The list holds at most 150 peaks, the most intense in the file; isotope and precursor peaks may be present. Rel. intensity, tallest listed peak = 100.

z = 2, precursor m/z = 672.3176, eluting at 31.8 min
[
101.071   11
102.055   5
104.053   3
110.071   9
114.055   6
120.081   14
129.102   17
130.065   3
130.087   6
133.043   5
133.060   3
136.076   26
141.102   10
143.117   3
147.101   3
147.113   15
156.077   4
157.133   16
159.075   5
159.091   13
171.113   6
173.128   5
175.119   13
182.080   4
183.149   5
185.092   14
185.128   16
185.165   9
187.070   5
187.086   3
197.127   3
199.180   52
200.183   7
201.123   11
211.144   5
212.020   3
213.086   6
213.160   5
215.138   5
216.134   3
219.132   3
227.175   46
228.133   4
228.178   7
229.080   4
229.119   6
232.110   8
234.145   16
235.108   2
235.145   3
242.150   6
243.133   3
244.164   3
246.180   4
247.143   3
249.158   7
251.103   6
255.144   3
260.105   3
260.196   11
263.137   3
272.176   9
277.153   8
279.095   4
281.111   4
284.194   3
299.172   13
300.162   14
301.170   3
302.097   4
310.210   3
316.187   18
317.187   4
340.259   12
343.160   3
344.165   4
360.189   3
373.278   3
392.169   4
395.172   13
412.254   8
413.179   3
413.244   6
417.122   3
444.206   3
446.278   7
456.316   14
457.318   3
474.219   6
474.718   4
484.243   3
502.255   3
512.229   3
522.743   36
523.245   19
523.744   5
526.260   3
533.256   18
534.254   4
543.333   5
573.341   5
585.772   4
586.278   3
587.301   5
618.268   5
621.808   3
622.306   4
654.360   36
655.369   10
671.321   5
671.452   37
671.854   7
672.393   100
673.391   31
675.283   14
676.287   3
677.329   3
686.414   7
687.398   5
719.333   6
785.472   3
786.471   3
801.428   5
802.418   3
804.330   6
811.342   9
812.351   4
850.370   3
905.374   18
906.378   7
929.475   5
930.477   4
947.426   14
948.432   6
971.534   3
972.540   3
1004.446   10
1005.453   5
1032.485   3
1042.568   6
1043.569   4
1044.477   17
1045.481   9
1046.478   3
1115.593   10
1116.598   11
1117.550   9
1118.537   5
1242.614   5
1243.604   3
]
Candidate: IADPPMWPSDSK, 50% or LADPPMWPSDSK, 50%
I/L variants: identical fragment masses.
Ions assigned for the leading candidate: 147.11 (y1); 234.15 (y2); 533.26 (y5); 719.33 (y6); 850.37 (y7); 947.43 (y8); 474.22 (y8^2); 1044.48 (y9); 522.74 (y9^2); 185.13 (b2); 129.10 (y1-18); 130.09 (y1-17); 216.13 (y2-18); 157.13 (a2); 104.05 (imm(M)); 159.09 (imm(W)); 474.72 (y8^2 isotope); 523.25 (y9^2 isotope); 523.74 (y9^2 2nd isotope); 948.43 (y8 isotope); 1045.48 (y9 isotope); 1046.48 (y9 2nd isotope)
Probable co-eluting peptide: LLLVTEGPEGC[Carbamidomethyl]R, 2+, precursor 672.35. Ions: 175.12 (y1); 227.18 (b2); 340.26 (b3); 392.17 (y3); 618.27 (y5); 675.28 (y6); 804.33 (y7); 905.37 (y8); 1004.45 (y9)

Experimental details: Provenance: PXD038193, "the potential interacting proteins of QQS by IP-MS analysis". The analysed material came from Arabidopsis thaliana. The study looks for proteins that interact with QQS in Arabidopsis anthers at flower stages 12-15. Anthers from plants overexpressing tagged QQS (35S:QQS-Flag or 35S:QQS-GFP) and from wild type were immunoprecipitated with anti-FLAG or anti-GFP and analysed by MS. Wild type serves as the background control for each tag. Sample conditions: material: anthers; time: flower stage 12-15; genotype: QQS overexpression (35S:QQS-GFP); extract: anti-GFP immunoprecipitation. For digestion, trypsin was used. Fragmentation was carried out by HCD, with LTQ as the instrument.